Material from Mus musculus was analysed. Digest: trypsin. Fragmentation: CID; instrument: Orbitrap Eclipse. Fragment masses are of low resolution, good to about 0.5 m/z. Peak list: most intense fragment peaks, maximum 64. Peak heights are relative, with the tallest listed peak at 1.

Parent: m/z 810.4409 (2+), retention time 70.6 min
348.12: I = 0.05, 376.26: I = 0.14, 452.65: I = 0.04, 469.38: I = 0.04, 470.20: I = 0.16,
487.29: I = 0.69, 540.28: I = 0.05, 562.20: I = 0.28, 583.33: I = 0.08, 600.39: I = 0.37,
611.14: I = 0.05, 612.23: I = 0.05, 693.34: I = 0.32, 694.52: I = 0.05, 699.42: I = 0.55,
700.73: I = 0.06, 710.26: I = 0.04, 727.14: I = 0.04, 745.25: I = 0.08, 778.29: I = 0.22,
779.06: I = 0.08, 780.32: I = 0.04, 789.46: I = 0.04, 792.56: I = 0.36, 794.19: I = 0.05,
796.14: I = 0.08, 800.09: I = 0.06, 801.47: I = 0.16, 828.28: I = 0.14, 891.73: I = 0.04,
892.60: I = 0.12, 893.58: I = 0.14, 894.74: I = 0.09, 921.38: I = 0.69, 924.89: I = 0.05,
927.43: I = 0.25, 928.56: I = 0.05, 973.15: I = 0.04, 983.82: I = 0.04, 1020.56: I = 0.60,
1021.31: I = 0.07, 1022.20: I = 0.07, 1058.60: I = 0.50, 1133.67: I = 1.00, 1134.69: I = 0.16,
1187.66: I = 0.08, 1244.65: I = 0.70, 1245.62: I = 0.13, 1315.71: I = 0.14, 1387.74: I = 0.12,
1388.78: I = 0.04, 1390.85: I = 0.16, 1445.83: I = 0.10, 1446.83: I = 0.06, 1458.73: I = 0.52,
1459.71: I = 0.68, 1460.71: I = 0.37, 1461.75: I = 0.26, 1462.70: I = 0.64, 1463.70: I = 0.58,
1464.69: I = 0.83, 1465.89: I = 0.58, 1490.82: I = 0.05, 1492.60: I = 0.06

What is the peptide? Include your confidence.
(tmtpro)-AGEMVEVLPSQR
Certainty: 0.99

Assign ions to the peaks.
487.29 -> y4+; 600.39 -> y5+; 699.42 -> y6+; 828.28 -> y7+; 927.43 -> y8+; 1058.60 -> y9+; 1187.66 -> y10+; 1244.65 -> y11+; 376.26 -> b1+; 562.20 -> b3+; 693.34 -> b4+; 792.56 -> b5+; 921.38 -> b6+; 1020.56 -> b7+; 1133.67 -> b8+; 1445.83 -> b11+; 469.38 -> y4-H2O+; 470.20 -> y4-NH3+; 583.33 -> y5-NH3+; 893.58 -> a6+; 801.47 -> prec-H2O++; 694.52 -> b4+ M+1; 928.56 -> y8+ M+1; 1134.69 -> b8+ M+1; 1245.62 -> y11+ M+1; 1446.83 -> b11+ M+1

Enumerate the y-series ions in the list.
y4, y5, y6, y7, y8, y9, y10 and y11.

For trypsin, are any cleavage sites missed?
There are none.

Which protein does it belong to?
SEC14-like protein 4 (Sec14l4, Q8R0F9), residues 330 to 341.